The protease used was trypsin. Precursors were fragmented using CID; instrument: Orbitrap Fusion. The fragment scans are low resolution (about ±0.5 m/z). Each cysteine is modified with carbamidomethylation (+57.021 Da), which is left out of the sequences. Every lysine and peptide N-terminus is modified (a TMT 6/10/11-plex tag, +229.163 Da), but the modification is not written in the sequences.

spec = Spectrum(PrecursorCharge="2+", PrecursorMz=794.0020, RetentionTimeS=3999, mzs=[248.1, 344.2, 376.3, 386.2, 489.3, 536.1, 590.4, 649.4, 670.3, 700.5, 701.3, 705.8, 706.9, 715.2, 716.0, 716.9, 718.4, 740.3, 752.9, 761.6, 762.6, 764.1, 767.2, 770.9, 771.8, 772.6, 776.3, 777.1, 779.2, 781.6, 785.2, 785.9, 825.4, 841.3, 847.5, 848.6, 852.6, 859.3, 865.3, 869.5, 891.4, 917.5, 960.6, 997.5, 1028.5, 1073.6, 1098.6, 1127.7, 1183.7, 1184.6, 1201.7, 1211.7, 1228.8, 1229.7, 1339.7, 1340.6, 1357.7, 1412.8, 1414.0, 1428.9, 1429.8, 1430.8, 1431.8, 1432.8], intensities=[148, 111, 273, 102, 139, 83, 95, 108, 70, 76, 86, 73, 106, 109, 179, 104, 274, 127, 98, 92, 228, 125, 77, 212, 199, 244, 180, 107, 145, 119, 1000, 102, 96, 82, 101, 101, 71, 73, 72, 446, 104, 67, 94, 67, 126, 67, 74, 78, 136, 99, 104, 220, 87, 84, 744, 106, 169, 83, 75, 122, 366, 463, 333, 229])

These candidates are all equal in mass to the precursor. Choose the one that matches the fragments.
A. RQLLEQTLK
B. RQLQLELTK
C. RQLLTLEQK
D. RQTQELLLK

A, that is, RQLLEQTLK.

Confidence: confident, 99%
What each peak is: 376.3 y1, 489.3 y2, 590.4 y3, 718.4 y4, 847.5 y5, 960.6 y6, 1073.6 y7, 1201.7 y8, 386.2 b1, 740.3 b4, 869.5 b5, 997.5 b6, 1098.6 b7, 1211.7 b8, 700.5 y4-18, 701.3 y4-17, 852.6 b5-17, 1183.7 y8-18 or a8, 785.2 precursor-18(2+)